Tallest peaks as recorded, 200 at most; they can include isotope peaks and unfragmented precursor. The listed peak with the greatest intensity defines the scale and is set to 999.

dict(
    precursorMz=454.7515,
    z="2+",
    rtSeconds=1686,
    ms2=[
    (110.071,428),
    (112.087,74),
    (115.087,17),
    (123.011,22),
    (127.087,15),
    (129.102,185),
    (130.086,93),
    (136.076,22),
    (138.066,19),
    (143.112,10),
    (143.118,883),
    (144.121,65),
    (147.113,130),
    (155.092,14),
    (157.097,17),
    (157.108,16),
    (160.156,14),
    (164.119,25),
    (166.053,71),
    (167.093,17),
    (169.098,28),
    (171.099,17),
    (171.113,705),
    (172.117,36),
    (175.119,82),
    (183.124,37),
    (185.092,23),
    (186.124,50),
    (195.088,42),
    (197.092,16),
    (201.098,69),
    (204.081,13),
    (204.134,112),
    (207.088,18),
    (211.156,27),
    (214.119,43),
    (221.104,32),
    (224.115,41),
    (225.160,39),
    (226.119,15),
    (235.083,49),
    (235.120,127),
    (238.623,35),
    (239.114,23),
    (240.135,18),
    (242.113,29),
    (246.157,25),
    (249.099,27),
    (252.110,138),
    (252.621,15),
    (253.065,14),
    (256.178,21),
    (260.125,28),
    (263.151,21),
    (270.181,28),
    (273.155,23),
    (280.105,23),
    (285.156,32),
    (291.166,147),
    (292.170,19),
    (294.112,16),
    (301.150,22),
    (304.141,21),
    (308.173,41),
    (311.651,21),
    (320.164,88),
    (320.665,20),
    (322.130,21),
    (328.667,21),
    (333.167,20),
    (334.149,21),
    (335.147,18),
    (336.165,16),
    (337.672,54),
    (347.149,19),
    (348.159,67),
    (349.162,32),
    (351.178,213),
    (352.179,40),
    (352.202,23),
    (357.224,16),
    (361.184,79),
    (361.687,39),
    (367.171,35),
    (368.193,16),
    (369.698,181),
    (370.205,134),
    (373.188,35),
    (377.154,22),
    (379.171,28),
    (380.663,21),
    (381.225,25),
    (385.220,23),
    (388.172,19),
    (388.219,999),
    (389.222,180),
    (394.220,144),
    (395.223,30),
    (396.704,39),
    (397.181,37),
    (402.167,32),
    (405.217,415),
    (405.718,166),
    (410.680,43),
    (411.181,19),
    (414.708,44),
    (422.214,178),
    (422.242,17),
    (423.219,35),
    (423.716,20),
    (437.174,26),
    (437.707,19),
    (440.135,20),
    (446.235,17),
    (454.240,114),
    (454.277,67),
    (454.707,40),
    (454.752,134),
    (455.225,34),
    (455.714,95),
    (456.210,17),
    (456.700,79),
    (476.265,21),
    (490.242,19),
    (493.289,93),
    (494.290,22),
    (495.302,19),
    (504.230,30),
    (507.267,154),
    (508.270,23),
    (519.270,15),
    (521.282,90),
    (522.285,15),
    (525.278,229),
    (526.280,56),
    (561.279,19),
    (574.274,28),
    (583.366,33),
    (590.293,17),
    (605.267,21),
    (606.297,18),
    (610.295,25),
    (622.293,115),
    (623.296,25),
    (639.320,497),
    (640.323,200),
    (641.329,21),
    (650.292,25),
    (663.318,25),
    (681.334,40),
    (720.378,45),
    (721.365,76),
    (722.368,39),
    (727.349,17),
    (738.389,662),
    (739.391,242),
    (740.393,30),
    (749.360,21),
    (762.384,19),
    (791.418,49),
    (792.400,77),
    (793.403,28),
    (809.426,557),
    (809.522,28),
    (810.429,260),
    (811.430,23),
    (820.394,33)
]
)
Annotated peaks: 147.113 y1 +K, 204.134 y2 +G, 291.166 y3 +S, 388.219 y4 +P, 525.278 y5 +H, 639.320 y6 +N, 320.164 y6^2+, 738.389 y7 +V, 369.698 y7^2+, 809.426 y8 +A, 405.217 y8^2+, 171.113 b2 +VA, 270.181 b3 +V, 521.282 b5 +NH, 762.384 b8 +PSG, 129.102 y1-H2O, 130.086 y1-NH3, 186.124 y2-H2O, 273.155 y3-H2O, 370.205 y4-H2O, 507.267 y5-H2O, 622.293 y6-NH3, 311.651 y6-NH3^2+, 720.378 y7-H2O, 721.365 y7-NH3, 361.184 y7-NH3^2+, 791.418 y8-H2O, 792.400 y8-NH3, 396.704 y8-NH3^2+, 373.188 b8-NH3^2+, 143.118 a2, 493.289 a5, 446.235 parent-NH3^2+, 454.752 parent^2+, 157.097 int PS-CO, 185.092 int PS, 214.119 int VN, 224.115 int NH-CO, 235.120 int HP, 242.113 int PSG, 252.110 int NH, 285.156 int AVN, 349.162 int NHP, 351.178 int VNH, 379.171 int HPSG, 422.214 int AVNH, 110.071 imm(H), 144.121 a2 isotope, 172.117 b2 isotope, 292.170 y3 isotope, 320.665 y6^2+ isotope, 352.179 int VNH isotope, 361.687 y7-NH3^2+ isotope, 389.222 y4 isotope, 405.718 y8^2+ isotope, 423.219 int AVNH isotope, 494.290 a5 isotope, 508.270 y5-H2O isotope, 522.285 b5 isotope, 526.280 y5 isotope, 623.296 y6-NH3 isotope, 640.323 y6 isotope, 641.329 y6 2nd isotope, 722.368 y7-NH3 isotope, 739.391 y7 isotope, 740.393 y7 2nd isotope, 793.403 y8-NH3 isotope, 810.429 y8 isotope, 811.430 y8 2nd isotope
Hits:
- VAVNHPSGK - 99%
Theoretical neutral mass: 907.4876 Da
Share of listed intensity explained: 77%
Cleavages seen: 8 of 8
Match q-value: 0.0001
Protein: 3-dehydroquinate synthase (aroB, A0A857DHU2)
Position in protein: 142-150
Protein's organism: Dehalobacter restrictus
Observed mass: 907.488 Da
Residues whose order the peaks leave open: none

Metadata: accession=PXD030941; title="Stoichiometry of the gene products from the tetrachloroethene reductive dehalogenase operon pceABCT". The biological source of the sample is Dehalobacter restrictus. Cell-free extracts and soluble and membrane fractions from cultures grown on H2 with tetrachloroethene were analysed by discovery shotgun proteomics. These runs guided peptide selection for a targeted, heavy-peptide quantification. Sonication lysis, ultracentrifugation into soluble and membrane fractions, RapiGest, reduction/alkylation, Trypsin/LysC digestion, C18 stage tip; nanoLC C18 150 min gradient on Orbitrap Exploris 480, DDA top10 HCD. Proteolysis was carried out with trypsin. Acquisition: HCD on Orbitrap Exploris 480.